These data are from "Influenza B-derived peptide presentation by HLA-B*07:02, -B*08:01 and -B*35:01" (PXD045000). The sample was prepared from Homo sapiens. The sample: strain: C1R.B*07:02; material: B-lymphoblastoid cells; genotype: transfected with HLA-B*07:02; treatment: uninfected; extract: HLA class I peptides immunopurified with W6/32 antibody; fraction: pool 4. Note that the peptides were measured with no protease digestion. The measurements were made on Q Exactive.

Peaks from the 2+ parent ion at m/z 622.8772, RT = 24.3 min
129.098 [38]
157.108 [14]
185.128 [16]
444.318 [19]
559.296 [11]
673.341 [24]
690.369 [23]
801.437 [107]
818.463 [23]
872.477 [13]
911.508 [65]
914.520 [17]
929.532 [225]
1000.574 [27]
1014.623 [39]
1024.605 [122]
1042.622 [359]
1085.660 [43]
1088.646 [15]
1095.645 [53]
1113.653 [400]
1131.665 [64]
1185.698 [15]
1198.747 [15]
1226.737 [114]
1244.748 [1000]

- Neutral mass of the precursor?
  The neutral mass is 1243.740 Da, from (m/z − 1.00728) × 2.

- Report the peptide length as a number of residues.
  12 residues in total.

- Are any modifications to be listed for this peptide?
  No.

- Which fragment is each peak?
  y2-H2O at 185.128 | y4 at 444.318 | b5 at 559.296 | b7 at 673.341 | b8 at 801.437 | b9 at 929.532 | a10 at 1014.623 | b10-H2O at 1024.605 | b10 at 1042.622 | a11 at 1085.660 | y11 at 1088.646 | b11-H2O at 1095.645 | b11 at 1113.653 | parent at 1244.748

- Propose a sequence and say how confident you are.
  RPYAAGGKKLAL
Conf.: 99%